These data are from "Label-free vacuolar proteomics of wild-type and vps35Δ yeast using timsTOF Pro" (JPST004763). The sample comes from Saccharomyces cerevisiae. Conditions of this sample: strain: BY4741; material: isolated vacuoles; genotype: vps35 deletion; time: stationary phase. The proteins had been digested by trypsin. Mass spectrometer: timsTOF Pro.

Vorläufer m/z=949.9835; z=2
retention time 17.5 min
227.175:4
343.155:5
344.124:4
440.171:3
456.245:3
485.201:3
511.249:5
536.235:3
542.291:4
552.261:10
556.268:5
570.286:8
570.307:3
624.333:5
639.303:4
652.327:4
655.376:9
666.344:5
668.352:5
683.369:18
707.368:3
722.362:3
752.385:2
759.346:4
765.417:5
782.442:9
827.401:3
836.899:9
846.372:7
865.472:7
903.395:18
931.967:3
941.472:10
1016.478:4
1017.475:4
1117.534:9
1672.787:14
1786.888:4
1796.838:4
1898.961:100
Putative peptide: IINDNLVTIGSSLDHC(+57.02)K (near certain, 99%)
Modified residues: carbamidomethylation on C16; Calculated mass: 1897.9568 Da; Share of listed intensity explained: 77%; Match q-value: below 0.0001; From protein: Dihydroxyacetone kinase 1 (DAK1, P54838); Position in protein: 182-198; Organism: Saccharomyces cerevisiae; Neutral mass: 1897.952 Da
Ions assigned:
1898.961 parent
903.395 y8
683.369 b6
1672.787 y15
941.472 parent-NH3^2+
1117.534 y10
782.442 b7
655.376 a6
836.899 y15^2+
570.286 b5
846.372 y7
865.472 b8-H2O
765.417 b7-NH3
666.344 b6-NH3
227.175 b2
1017.475 y9 13C
1016.478 y9
759.346 y6
542.291 a5
722.362 y13^2+
456.245 b4